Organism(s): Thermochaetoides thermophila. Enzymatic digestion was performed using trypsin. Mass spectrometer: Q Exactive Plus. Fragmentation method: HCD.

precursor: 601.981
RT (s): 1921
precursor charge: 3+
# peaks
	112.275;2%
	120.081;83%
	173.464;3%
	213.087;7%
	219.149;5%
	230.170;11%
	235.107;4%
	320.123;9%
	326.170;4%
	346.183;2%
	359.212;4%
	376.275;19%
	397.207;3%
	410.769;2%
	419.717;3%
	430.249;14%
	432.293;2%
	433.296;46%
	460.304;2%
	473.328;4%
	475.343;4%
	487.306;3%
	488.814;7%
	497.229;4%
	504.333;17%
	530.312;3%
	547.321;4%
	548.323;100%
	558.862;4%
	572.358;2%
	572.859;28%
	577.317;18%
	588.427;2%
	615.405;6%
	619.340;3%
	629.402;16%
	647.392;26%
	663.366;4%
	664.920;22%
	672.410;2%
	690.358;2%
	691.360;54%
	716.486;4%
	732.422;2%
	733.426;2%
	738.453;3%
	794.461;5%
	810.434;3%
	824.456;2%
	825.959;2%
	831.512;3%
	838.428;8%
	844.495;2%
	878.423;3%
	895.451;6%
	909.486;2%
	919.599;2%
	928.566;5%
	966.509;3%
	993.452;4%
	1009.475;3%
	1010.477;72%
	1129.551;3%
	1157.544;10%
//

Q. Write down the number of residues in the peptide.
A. A total of 12 residues.

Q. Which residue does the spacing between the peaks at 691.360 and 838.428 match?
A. The spacing of 147.068 matches phenylalanine (F), whose residue mass is 147.068.

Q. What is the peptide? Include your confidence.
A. [TMT6plex]-EAFNFGDFVDGK[TMT6plex]
Conf.: 99%
Runners-up: none found

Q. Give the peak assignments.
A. 120.081 [imm(F)]; 230.170 [whole tag]; 320.123 [internal-FGD]; 359.212 [b1]; 376.275 [y1]; 430.249 [b2]; 433.296 [y2]; 530.312 [y3-H2O]; 548.323 [y3]; 577.317 [b3]; 647.392 [y4]; 663.366 [a4]; 691.360 [b4]; 794.461 [y5]; 810.434 [a5]; 838.428 [b5]; 878.423 [b6-NH3]; 895.451 [b6]; 909.486 [y6]; 966.509 [y7]; 993.452 [b7-NH3]; 1010.477 [b7]; 1129.551 [a8]; 1157.544 [b8]

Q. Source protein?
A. Fe2OG dioxygenase domain-containing protein (CTHT_0064990, G0SG45, Chaetomium thermophilum), residues 99 to 110.

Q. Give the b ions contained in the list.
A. b1, b2, b3, b4, b5, b6, b7 and b8.